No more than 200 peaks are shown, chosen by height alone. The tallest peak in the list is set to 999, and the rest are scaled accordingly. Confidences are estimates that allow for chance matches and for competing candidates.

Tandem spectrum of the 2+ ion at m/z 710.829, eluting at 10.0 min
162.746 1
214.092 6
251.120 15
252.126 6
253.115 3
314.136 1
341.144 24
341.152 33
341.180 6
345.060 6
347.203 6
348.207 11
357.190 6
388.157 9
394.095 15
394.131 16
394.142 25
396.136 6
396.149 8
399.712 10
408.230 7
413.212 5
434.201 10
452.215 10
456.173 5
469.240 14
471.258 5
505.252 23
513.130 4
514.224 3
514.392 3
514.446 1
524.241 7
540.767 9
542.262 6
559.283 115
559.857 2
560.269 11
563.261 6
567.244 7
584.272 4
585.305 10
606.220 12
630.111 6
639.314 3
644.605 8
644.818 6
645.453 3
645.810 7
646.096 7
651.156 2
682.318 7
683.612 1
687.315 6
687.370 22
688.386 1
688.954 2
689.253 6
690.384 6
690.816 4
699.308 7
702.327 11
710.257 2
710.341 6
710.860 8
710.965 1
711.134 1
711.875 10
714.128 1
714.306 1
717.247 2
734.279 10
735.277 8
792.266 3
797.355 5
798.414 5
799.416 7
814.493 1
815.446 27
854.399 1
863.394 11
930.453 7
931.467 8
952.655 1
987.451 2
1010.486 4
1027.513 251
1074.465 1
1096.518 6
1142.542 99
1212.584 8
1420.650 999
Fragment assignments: 251.12 a2, 314.14 int(PDT), 341.14 int(PN(deam)Q), 341.18 int(KPD), 347.20 y3, 394.14 b3, 399.71 y7-17^2, 456.17 int(DPN(deam)Q), 469.24 int(PN(deam)QK), 505.25 y9-18^2, 542.26 y5-17, 559.28 y5, 563.26 y10-17^2, 606.22 b5, 687.37 y6, 717.25 b6-17, 734.28 b6, 735.28 b6+i, 798.41 y7-17, 930.45 y8, 1010.49 y9-17, 1027.51 y9, 1142.54 y10, 1420.65 parent
Plausible peptides:
1. MFDPN(deam)QKPDTAR (confidence 0.90)
Mods: deamidation on N5; Theoretical neutral mass: 1419.6453 Da; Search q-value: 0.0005; Source protein: Glutamate decarboxylase (Amuc_0372, B2UN99); Observed mass: 1419.643 Da; Stretches of unproven order: M1-F2, P8-D9, T10-R12

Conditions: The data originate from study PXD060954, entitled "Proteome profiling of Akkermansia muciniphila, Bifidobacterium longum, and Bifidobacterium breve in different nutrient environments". The analysed material came from Akkermansia muciniphila ATCC BAA-835. The sample: strain: ATCC BAA-835; treatment: monoculture; medium: BHI base medium; material: cell pellet; time: 24 h. For digestion, trypsin was used. The instrument was timsTOF Pro.